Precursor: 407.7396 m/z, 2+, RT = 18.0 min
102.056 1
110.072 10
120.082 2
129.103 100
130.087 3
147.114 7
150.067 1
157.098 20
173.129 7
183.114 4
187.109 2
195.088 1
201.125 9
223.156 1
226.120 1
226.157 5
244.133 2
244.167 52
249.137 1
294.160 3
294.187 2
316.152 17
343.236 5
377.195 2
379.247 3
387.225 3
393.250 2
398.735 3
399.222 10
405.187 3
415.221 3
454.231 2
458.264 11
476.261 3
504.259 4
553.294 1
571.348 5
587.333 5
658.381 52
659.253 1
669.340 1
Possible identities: {"GVSLDVPK": "firm"}
Formula: C36H63N9O12
Theoretical neutral mass: 813.4596 Da
Cleavages seen: 6 of 7
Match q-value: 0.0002
Ions assigned: 129.103 [a2] | 130.087 [y1-NH3] | 147.114 [y1] | 157.098 [b2] | 173.129 [int(SL-CO)] | 183.114 [int(SL-H2O)] | 187.109 [int(VS)] | 201.125 [int(SL)] | 226.120 [b3-H2O] | 226.157 [y2-H2O] | 244.133 [b3] | 244.167 [y2] | 316.152 [int(SLD)] | 343.236 [y3] | 398.735 [precursor-H2O++] | 399.222 [precursor-NH3++] | 415.221 [int(VSLD)] | 454.231 [b5-H2O] | 458.264 [y4] | 571.348 [y5] | 658.381 [y6]

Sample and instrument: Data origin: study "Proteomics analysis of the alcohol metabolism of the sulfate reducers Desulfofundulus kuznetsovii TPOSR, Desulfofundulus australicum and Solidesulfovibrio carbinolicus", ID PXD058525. Sample conditions: material: cells; genotype: wild type; treatment: electron donor: ethanol; dose: 20 mM; medium: sulfate basal medium with cobalt and vitamin B12; time: mid-exponential phase. enzyme=trypsin. Spectra were recorded on Orbitrap Exploris 480 using HCD fragmentation.